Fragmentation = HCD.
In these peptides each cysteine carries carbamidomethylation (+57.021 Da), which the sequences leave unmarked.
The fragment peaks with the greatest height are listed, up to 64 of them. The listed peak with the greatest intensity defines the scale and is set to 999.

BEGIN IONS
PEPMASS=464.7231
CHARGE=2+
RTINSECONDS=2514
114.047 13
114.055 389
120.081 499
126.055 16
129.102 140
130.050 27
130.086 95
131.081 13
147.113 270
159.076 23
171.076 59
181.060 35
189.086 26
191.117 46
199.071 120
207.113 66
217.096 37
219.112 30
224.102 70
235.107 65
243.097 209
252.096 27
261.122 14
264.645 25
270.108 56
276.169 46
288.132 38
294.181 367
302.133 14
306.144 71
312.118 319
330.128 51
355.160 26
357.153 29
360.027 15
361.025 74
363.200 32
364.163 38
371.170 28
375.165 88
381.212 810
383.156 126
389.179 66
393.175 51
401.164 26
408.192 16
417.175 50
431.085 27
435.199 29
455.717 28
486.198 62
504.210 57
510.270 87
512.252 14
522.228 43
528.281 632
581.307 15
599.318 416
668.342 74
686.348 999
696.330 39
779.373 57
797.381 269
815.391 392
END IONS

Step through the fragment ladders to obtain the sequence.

For precursor m/z 464.7231 and charge 2+: neutral mass 927.432 Da.

y series, reading in from the C-terminus, initial value water plus a proton (19.018):
y1 147.113: +128.095 = K
y2 294.181: +147.068 = F
y3 381.212: +87.031 = S
y4 528.281: +147.069 = F
y5 599.318: +71.037 = A
y6 686.348: +87.030 = S
y7 815.391: +129.043 = E
From the final y ion to the whole peptide (MH+): 113.05 = A with the terminal +42.01

b ladder, starting at 1.007 for a proton, read from the N-terminus:
b1 114.055: +113.048 = A with the terminal +42.01
b2 243.097: +129.042 = E
b3 330.128: +87.031 = S
b4 401.164: +71.036 = A

The peptide comes out as (+42.01)-AESAFSFK, calculated mass 927.434 Da.

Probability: 99%
Peak assignments: 114.055 = b1 | 120.081 = imm(F) | 129.102 = y1-H2O | 130.086 = y1-NH3 | 131.081 = internal SA-CO | 147.113 = y1 | 159.076 = internal SA | 191.117 = internal AF-CO | 207.113 = internal FS-CO | 217.096 = internal FS-H2O | 219.112 = internal AF | 235.107 = internal FS | 243.097 = b2 | 264.645 = y4^2 | 276.169 = y2-H2O | 288.132 = internal SAF-H2O | 294.181 = y2 | 302.133 = a3 | 306.144 = internal SAF | 312.118 = b3-H2O | 330.128 = b3 | 363.200 = y3-H2O | 381.212 = y3 | 383.156 = b4-H2O | 393.175 = internal SAFS | 401.164 = b4 | 455.717 = precursor-H2O^2 | 510.270 = y4-H2O | 528.281 = y4 | 581.307 = y5-H2O | 599.318 = y5 | 668.342 = y6-H2O | 686.348 = y6 | 797.381 = y7-H2O | 815.391 = y7